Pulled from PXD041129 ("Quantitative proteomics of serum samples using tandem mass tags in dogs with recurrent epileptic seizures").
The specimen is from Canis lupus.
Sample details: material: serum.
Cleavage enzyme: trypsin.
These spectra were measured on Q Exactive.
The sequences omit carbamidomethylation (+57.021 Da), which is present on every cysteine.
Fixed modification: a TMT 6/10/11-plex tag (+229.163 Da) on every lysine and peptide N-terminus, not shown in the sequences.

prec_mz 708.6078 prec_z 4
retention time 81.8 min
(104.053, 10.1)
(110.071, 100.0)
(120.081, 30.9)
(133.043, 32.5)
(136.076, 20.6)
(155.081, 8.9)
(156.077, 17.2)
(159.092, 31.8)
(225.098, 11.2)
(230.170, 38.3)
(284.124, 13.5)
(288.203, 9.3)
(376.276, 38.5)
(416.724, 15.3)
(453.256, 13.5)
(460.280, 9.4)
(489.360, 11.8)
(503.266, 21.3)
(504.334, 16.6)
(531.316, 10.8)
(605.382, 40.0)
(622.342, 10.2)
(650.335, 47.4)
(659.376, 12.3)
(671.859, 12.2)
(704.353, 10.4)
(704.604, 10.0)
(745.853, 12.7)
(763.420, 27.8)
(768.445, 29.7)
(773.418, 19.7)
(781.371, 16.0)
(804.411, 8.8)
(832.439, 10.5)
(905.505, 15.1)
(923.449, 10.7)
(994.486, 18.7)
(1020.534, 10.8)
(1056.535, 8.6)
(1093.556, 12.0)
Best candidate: GDTFICAVMHEALHN[Deamidated]HYTQK 0.98
Modifications: deamidation on N15
Elemental formula: C119[13C]8H193N31[15N]2O36S2
Precursor error: +3.0 ppm
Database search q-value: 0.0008
Precursor neutral mass: 2830.402 Da
Ion assignments: 104.05: imm. M, 110.07: imm. H, 120.08: imm. F, 133.04: imm. C(cam), 136.08: imm. Y, 230.17: intact tag, 376.28: y1, 453.26: y5^2, 503.27: b3, 504.33: y2, 605.38: y3, 622.34: a4, 650.34: b4, 704.35: parent-NH3^4, 704.60: parent-NH3^4 13C, 745.85: b11^2, 763.42: b5, 768.45: y4, 781.37: b12^2, 804.41: y11^2, 905.51: y5, 923.45: b6, 994.49: b7, 1020.53: y6, 1093.56: b8